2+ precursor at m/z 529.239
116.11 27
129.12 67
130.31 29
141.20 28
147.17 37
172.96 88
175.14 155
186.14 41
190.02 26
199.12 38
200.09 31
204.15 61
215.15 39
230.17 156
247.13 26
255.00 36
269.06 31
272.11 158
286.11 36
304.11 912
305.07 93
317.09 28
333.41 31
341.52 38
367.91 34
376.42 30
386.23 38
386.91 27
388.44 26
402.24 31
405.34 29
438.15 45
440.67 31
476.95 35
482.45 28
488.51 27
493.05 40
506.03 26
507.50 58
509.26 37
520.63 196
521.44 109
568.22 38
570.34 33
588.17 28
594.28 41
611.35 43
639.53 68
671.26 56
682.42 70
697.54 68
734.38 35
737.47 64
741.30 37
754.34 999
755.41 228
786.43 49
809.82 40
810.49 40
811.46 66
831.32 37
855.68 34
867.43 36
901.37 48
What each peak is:
y1+ +R: 175.14
y2+ +E: 304.11
y6+: 786.43
y7+ +D: 901.37
b2+ +RD: 272.11
b6+: 754.34
y3-NH3+: 402.24
a1+: 129.12
a5+: 611.35
b6+ 13C: 755.41
Peptide candidates:
- RDYGFDER - 0.98
Mods: none
Chemical formula: C45H64N14O16
Monoisotopic mass: 1056.4625 Da
Explained intensity: 52%
Measured neutral mass: 1056.463 Da
Order taken from the database: Y3-D6

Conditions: Derived from Methylorubrum extorquens PA1. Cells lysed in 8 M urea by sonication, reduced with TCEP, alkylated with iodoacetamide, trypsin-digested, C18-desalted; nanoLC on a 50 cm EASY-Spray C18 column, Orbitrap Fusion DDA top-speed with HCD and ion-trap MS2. Recorded for this sample: strain: PA1; material: bacterial cells; setting: in planta (Arabidopsis thaliana phyllosphere). Digestion of the proteins employed trypsin. Mass spectrometer Orbitrap Fusion, fragmentation HCD. The fragment scans are low resolution (about ±0.5 m/z).